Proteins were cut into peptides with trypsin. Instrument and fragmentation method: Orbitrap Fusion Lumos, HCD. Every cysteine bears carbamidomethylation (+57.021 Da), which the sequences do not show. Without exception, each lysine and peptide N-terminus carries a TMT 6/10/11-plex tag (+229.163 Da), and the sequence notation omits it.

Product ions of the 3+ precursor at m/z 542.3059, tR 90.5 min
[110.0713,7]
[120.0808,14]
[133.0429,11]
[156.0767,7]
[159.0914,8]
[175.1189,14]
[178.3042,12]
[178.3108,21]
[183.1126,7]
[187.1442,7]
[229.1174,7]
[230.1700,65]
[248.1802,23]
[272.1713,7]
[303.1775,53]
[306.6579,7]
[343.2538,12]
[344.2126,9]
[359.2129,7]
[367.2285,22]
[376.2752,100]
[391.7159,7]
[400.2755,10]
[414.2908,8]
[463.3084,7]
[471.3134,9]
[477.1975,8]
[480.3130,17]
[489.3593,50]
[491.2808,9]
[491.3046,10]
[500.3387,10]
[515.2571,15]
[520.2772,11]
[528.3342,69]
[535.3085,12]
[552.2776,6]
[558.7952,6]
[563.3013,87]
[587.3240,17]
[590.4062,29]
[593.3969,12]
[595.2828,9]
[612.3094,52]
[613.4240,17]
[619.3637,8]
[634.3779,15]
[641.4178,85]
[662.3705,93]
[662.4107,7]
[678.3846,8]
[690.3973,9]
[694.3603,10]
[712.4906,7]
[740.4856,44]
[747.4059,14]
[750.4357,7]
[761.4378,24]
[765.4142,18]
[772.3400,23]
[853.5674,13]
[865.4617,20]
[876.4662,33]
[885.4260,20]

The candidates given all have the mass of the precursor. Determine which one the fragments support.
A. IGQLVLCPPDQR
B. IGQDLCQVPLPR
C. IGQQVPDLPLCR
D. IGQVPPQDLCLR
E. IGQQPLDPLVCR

A. Matching the b and y ions to the spectrum gives 13 for A, 5 for B, 4 for C, 4 for D and 4 for E.

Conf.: secure, 99%
Marked peaks:
m/z 175.12: y1 +R
m/z 303.18: y2 +Q
m/z 515.26: y4 +PD
m/z 612.31: y5 +P
m/z 306.66: y5 2+
m/z 772.34: y6 +C
m/z 885.43: y7 +L
m/z 343.25: b1 +I
m/z 400.28: b2 +G
m/z 528.33: b3 +Q
m/z 641.42: b4 +L
m/z 740.49: b5 +V
m/z 853.57: b6 +L
m/z 595.28: y5-NH3
m/z 500.34: a3
m/z 613.42: a4
m/z 712.49: a5
m/z 133.04: imm(C(cam))
m/z 230.17: whole tag